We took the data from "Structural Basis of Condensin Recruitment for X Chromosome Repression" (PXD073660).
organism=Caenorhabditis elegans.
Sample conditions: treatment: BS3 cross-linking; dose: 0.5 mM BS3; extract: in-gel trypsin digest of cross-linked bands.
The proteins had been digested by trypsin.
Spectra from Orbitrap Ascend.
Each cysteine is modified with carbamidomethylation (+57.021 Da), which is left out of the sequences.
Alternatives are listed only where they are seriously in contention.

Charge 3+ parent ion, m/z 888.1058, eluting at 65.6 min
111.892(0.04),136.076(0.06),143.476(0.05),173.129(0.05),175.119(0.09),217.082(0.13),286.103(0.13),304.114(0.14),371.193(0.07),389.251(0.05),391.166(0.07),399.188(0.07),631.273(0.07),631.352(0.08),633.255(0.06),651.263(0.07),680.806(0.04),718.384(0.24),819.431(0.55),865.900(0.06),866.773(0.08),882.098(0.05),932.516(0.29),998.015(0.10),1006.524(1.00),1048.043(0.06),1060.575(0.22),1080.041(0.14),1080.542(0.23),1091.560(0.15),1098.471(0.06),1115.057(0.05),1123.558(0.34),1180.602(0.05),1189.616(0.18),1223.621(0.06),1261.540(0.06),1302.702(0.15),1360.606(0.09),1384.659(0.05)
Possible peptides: no peptide assigned